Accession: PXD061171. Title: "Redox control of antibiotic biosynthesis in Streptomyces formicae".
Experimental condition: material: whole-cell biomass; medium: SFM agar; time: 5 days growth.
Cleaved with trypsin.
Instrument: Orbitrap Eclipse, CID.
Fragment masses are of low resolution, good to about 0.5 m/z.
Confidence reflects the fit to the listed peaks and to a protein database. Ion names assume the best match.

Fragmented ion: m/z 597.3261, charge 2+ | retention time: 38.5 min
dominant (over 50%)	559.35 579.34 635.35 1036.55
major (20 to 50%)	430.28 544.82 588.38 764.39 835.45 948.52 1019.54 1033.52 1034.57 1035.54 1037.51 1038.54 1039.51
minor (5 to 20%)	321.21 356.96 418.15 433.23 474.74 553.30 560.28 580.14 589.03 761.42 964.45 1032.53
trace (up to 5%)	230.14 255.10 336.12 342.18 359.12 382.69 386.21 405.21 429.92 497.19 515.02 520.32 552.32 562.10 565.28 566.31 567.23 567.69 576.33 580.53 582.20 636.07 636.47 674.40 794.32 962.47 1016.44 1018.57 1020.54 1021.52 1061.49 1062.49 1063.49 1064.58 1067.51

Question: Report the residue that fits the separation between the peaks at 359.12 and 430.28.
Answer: The match is alanine (A): gap 71.16, residue mass 71.04.

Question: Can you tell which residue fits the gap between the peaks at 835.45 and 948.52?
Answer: A residue mass of 113.08, that of leucine or isoleucine (L/I), matches the observed gap of 113.07.

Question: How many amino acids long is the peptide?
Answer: Residues: 8.

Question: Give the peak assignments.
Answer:
| m/z | ion |
|---|---|
| 359.12 | y3 |
| 430.28 | y4 |
| 559.35 | y5 |
| 674.40 | y6 |
| 761.42 | y7 |
| 433.23 | b1 |
| 520.32 | b2 |
| 635.35 | b3 |
| 764.39 | b4 |
| 835.45 | b5 |
| 948.52 | b6 |
| 1019.54 | b7 |
| 342.18 | y3-NH3 |
| 405.21 | a1 |
| 588.38 | precursor-H2O^2 |
| 560.28 | y5 iso1 |
| 1020.54 | b7 iso1 |

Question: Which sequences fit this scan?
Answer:
1) [TMTpro]-QSDEALAR (confidence 99%)

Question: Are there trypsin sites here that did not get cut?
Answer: No, none.

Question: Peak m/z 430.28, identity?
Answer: Ion: y4. m/z: 430.28. Corresponds to the last 4 residues (ALAR), charge 1+.

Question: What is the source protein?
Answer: Phosphoenolpyruvate carboxylase (ppc, A0A291Q9V6), residues 679 to 686.

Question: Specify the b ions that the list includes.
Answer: b1, b2, b3, b4, b5, b6 and b7.